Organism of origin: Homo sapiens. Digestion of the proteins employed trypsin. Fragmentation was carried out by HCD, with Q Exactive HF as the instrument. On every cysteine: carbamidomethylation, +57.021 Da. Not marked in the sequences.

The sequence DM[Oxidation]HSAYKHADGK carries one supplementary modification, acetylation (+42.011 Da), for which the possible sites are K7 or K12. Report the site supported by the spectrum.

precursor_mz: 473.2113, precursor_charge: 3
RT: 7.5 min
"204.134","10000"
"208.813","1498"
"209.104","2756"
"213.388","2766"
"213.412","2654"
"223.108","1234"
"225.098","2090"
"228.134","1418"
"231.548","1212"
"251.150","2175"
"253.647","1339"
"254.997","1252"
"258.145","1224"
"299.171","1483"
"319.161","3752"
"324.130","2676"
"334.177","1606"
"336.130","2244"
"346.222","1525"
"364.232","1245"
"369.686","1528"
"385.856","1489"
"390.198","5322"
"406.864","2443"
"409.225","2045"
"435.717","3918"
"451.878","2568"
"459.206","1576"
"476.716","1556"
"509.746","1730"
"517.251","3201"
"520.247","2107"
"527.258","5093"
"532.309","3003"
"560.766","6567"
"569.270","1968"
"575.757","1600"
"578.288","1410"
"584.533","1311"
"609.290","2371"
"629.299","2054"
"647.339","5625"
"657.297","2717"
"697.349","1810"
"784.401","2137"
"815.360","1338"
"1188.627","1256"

Modification site K7, peptide DM[Oxidation]HSAYK[Acetyl]HADGK. K7, not K12, is consistent with y2 at 204.134, y4 at 390.198 and y5 at 527.258.

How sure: 0.99
Fragment annotation:
y2	204.134
y4	390.198
y5	527.258
y3	319.161
int HAD	324.130
p-CH4SO^3	451.878
b3-CH4SO	336.130
y10-H2O^2	569.270
y10^3	385.856